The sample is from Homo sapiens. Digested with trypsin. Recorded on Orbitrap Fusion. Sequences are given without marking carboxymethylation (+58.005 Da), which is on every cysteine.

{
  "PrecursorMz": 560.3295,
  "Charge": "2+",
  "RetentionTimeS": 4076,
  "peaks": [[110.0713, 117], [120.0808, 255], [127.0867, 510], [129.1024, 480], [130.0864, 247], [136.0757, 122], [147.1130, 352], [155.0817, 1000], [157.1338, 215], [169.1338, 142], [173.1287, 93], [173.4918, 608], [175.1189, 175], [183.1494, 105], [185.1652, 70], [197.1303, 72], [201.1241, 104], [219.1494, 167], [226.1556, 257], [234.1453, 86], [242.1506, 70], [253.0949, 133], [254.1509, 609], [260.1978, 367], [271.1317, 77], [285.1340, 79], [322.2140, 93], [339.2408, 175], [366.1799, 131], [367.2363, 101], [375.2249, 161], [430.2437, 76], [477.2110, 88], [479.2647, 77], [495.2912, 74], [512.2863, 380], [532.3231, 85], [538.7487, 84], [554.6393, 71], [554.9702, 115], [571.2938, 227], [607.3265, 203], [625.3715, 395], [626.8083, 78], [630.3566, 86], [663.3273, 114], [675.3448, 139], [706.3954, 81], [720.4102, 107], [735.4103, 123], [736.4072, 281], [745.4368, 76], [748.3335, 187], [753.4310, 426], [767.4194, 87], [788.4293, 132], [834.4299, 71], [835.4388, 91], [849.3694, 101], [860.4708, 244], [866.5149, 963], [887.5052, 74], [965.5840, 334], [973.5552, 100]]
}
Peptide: GPVLQLHDLK (99%)
Molecular formula: C51H86N14O14
Backbone bonds with an ion: 8 of 9
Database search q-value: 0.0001
Source protein: Cell surface glycoprotein MUC18 (MCAM, P43121)
Precursor neutral mass: 1118.644 Da
Stretches of unproven order: G1-P2
Peak labels:
ion	m/z
y1	147.11
y2	260.20
y3	375.22
y4	512.29
y5	625.37
y6	753.43
y7	866.51
y8	965.58
b2	155.08
b3	254.15
b4	367.24
b5	495.29
b7	745.44
b8	860.47
b9	973.56
y1-H2O	129.10
y1-NH3	130.09
y6-H2O	735.41
y6-NH3	736.41
a2	127.09
a3	226.16
a4	339.24
internal PV-CO	169.13
internal PV	197.13
internal LQ	242.15
internal HD	253.09
internal LHD	366.18
internal LHDL	479.26
imm(H)	110.07